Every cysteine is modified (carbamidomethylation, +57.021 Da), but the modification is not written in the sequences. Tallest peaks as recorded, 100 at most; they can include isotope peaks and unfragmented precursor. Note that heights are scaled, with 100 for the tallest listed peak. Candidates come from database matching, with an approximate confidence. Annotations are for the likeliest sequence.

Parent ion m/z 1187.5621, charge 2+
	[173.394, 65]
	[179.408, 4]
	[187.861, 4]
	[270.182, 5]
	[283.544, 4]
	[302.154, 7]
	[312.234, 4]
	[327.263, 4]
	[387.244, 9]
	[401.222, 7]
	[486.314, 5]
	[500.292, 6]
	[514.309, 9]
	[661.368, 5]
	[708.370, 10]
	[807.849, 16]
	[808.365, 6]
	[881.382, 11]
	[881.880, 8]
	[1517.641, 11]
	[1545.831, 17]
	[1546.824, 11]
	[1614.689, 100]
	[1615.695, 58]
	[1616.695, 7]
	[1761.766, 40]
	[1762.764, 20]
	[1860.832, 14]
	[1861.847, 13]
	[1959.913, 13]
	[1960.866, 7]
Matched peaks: internal GIV at 270.182, b3+ at 302.154, internal VFPG at 401.222, a5+ at 486.314, b5+ at 514.309, y6+ at 708.370, y14++ at 807.849, y15++ at 881.382, y15++ isotope at 881.880, y13+ at 1517.641, y14+ at 1614.689, y14+ isotope at 1615.695, y14+ 2nd isotope at 1616.695, y15+ at 1761.766, y15+ isotope at 1762.764, y16+ at 1860.832, y16+ isotope at 1861.847, y17+ at 1959.913
Candidate: MIGIVVFPGSNCEFDVESAFR (confidence 90%)
Modified residues: only the fixed ones
Chemical formula: C106H160N26O32S2
Matched intensity: 71%
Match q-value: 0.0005
Protein match: Phosphoribosylformylglycinamidine synthase subunit PurQ (purQ, A0A0D8FYA0)
Measured neutral mass: 2373.110 Da

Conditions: The sample under study is from Ferrimicrobium acidiphilum DSM 19497. Recorded for this sample: run type: fraction series; strain: DSM 19497; material: cells; fraction: basic reverse phase fraction 03. Enzymatic digestion was performed using trypsin. Setup: Orbitrap Fusion, HCD.